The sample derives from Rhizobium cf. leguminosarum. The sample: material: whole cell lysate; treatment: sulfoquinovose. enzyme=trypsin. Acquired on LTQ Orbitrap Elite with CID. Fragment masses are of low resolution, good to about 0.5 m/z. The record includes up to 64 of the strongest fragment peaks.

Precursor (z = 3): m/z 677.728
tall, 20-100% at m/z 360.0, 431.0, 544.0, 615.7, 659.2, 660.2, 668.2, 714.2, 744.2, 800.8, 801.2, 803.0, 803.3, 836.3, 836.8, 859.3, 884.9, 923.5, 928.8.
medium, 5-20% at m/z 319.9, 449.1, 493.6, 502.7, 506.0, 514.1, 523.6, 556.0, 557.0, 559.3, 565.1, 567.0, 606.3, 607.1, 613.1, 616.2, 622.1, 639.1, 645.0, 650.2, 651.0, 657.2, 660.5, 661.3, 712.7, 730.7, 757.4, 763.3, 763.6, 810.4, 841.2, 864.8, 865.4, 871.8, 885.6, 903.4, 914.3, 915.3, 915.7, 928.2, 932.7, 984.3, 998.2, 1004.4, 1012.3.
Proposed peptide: LATHLAPGGSVILSGILAGQR
How sure: high, 99%
Next best: nothing close
Modifications: none; Monoisotopic mass: 2030.1637 Da; Matched intensity: 44%; Bond coverage: 10 of 20; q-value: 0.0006; Measured neutral mass: 2030.162 Da
Fragment matches: y3 (360.0); y4 (431.0); b11(2+) (502.7); y10(2+) (514.1); y5 (544.0); b12(2+) (559.3); b6 or y12(2+) (607.1); b13(2+) (615.7); y6 (657.2); b14(2+) (659.2); y15(2+) (712.7); y7 (714.2); b16(2+) (744.2); b17(2+) (800.8); y8 (801.2); b18(2+) (836.3); y9 (914.3); b20(2+) (928.8); b11 (1004.4)